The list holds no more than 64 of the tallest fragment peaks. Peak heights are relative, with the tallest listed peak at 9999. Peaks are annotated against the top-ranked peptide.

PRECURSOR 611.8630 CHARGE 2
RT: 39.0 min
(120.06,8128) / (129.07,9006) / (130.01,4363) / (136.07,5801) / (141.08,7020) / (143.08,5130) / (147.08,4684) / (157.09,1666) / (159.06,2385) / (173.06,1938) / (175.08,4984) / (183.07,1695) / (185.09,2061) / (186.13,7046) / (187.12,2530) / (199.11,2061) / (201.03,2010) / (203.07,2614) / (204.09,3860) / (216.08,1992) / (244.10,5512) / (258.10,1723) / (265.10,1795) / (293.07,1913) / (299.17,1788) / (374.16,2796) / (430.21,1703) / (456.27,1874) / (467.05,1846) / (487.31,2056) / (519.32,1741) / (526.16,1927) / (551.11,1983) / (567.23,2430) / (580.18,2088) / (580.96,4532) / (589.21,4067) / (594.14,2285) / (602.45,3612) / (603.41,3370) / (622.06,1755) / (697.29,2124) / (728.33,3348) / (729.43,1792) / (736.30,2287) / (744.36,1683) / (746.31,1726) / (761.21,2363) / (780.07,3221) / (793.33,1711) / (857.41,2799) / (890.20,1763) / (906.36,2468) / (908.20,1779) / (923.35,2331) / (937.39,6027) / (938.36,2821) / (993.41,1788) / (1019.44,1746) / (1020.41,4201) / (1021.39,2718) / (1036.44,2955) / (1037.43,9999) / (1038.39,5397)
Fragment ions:
147.08,y1 +K
204.09,y2 +G
374.16,y4 +GI
487.31,y5 +I
244.10,y5(2+)
697.29,y7 +PL
1037.43,y10 +PEN
519.32,y10(2+)
186.13,b1 +(cam)-K
526.16,b4 +PEN
736.30,b6 +PL
906.36,b8 +IG
129.07,y1-H2O
299.17,y3-H2O
265.10,b2-H2O
1038.39,y10 iso1
Candidates:
#1 (cam)-KPENPLIGIGK (0.60)
#2 K(cam)PENPLIGIGK (0.30)

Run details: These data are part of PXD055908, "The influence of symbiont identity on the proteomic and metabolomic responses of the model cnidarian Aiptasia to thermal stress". This sample is of Exaiptasia diaphana origin. The sample: material: host tissue fraction (symbionts removed). Cleavage enzyme: trypsin. The fragmentation method was HCD, and the measurements were made on Orbitrap Fusion Lumos. Fragment tolerance: 0.5 m/z.